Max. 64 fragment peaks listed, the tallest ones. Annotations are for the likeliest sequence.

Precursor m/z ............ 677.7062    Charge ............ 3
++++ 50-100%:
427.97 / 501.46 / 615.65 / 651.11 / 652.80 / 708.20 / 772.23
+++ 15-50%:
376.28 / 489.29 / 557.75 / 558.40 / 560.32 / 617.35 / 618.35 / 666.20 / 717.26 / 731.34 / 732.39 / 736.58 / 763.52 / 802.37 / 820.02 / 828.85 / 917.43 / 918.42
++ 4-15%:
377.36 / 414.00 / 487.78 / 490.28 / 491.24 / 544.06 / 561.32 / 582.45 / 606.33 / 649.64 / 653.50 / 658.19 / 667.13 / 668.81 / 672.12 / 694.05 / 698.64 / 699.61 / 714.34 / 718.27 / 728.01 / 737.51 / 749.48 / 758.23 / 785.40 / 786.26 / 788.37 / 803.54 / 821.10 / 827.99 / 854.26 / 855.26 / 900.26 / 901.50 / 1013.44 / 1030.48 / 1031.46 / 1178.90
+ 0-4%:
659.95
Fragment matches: y(1) +K[+229.1629] at 376.28 | y(2) +L at 489.29 | y(3) +A at 560.32 | y(4) +G at 617.35 | y(5) +N at 731.34 | y(6) +A at 802.37 | y(7) +D at 917.43 | y(8) +L at 1030.48 | y(10) 2+ +HF at 658.19 | y(13) 2+ +NPE at 827.99 | b(2) +[+229.1629]-FN at 491.24 | b(4) +PE at 717.26 | b(5) +H at 854.26 | b(5) 2+ at 427.97 | b(6) 2+ +F at 501.46 | b(7) 2+ +L at 557.75 | b(8) 2+ +D at 615.65 | b(9) 2+ +A at 651.11 | b(10) 2+ +N at 708.20 | b(11) 2+ +G at 736.58 | b(12) 2+ +A at 772.23 | b(13) 2+ +L at 828.85 | y(5)-NH3 at 714.34 | y(6)-NH3 at 785.40 | b(8)-H2O 2+ at 606.33 | y(1) M+1 at 377.36 | y(2) M+1 at 490.28 | y(3) M+1 at 561.32 | y(4) M+1 at 618.35 | y(5) M+1 at 732.39 | y(6)-NH3 M+1 at 786.26 | y(6) M+1 at 803.54 | b(5) M+1 at 855.26 | y(8) M+1 at 1031.46
Rank 1: [+229.1629]-FNPEHFLDANGALK[+229.1629]
Match confidence: 99%
Theoretical neutral mass: 2030.0991 Da
Share of listed intensity explained: 73%
Bonds covered: 12 of 13
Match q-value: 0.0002
Order taken from the database: P3-E4

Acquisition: Taxon: Mus musculus. Liver lysed in urea/EPPS, reduced, alkylated, Lys-C/trypsin digested, TMT11plex labelled with pooled reference channel, basic pH reversed-phase fractionation (12 of 24 fractions), nanoLC on Accucore C18, Orbitrap Fusion Lumos SPS-MS3. Sample details: material: liver; strain: Collaborative Cross inbred strains (mixed); mixed: 10 Collaborative Cross mice of both sexes plus pooled reference channel. Peptides were produced with trypsin as the protease. Acquisition: CID on Orbitrap Fusion Lumos. Expect fragment mass errors of up to 0.5 m/z.